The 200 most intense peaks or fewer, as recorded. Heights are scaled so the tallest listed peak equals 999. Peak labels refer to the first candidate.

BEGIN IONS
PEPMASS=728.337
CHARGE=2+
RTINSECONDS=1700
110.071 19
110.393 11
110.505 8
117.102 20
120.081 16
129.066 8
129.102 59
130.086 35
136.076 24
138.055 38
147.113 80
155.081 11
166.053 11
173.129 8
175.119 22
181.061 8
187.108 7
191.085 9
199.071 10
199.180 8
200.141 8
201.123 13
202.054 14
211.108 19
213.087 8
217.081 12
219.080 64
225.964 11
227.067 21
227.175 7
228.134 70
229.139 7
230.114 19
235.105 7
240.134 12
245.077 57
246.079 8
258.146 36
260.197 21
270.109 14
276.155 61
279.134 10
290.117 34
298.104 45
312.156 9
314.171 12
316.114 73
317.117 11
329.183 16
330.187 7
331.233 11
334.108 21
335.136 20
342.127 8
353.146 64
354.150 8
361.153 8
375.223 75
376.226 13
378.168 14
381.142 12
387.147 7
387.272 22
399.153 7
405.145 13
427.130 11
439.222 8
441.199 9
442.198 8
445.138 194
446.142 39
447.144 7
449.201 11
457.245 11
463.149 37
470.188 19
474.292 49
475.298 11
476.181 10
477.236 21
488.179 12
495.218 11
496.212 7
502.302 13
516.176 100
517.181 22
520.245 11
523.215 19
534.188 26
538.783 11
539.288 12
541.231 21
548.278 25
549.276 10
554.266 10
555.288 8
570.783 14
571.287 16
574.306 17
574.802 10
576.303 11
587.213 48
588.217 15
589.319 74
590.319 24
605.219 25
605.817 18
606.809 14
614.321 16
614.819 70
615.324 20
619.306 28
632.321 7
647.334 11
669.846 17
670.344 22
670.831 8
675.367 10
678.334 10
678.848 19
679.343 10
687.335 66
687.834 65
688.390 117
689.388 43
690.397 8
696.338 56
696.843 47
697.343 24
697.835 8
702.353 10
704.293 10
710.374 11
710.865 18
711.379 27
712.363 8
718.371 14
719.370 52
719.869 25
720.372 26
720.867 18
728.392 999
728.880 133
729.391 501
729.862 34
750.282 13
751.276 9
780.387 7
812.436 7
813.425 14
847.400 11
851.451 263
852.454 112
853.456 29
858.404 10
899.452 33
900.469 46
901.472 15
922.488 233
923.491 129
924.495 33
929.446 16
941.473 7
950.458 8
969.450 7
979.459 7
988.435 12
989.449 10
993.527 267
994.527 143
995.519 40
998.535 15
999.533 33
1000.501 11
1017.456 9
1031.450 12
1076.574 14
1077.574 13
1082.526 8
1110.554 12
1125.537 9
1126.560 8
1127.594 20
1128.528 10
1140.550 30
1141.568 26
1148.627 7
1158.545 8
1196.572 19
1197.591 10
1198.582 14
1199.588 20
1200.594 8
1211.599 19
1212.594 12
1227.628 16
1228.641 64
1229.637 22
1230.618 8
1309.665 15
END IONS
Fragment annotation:
- y1, 147.113
- y2, 276.155
- y3, 375.223
- y4, 474.292
- y5, 589.319
- y6, 688.390
- y7, 851.451
- y8, 922.488
- y9, 993.527
- y10, 1140.550
- y10^2, 570.783
- y11, 1211.599
- b2, 245.077
- b3, 316.114
- b4, 463.149
- b5, 534.188
- b6, 605.219
- y1-18, 129.102
- y1-17, 130.086
- y2-18, 258.146
- y10-64^2, 538.783
- b2-18, 227.067
- b3-18, 298.104
- b4-64, 399.153
- b4-18, 445.138
- b5-64, 470.188
- b5-18, 516.176
- b6-18, 587.213
- b7-64, 704.293
- b7-18, 750.282
- b10-64, 1017.456
- a2, 217.081
- prec-64^2, 696.338
- AM(+15.99)-28 internal, 191.085
- AM(+15.99) internal, 219.080
- AY internal, 235.105
- AM(+15.99)A internal, 290.117
- VDV internal, 314.171
- DAM(+15.99) internal, 334.108
- AM(+15.99)AA internal, 361.153
- YVD internal, 378.168
- DAM(+15.99)A internal, 405.145
- AYVD internal, 449.201
- YVDV internal, 477.236
- Imm-Y, 136.076
- b2 M+1, 246.079
- b3 M+1, 317.117
- y3 M+1, 376.226
- b4-18 M+1, 446.142
- b4-18 M+2, 447.144
- y4 M+1, 475.298
- b5-18 M+1, 517.181
- y10-64^2 M+1, 539.288
- y10^2 M+1, 571.287
- b6-18 M+1, 588.217
- y5 M+1, 590.319
- y6 M+1, 689.388
- y6 M+2, 690.397
- prec-64^2 M+1, 696.843
- prec-64^2 M+2, 697.343
- y7 M+1, 852.454
- y7 M+2, 853.456
- y8 M+1, 923.491
- y8 M+2, 924.495
- y9 M+1, 994.527
- y11 M+1, 1212.594
Sequence: EDAM(+15.99)AAYVDVVEK
Reliability: 0.99
Close rivals: n/a
Explained intensity: 45%
Cleavages seen: 11 of 12
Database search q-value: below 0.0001
Neutral mass: 1454.659 Da
Residues whose order the peaks leave open: E1-D2

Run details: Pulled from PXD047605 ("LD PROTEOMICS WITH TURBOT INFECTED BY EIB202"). Sample from Scophthalmus maximus. Recorded for this sample: material: liver lipid droplets; time: 48 hours post-injection; treatment: PBS injection (control). The peptides result from digestion with trypsin. Fragmentation was carried out by HCD, with Q Exactive HF as the instrument.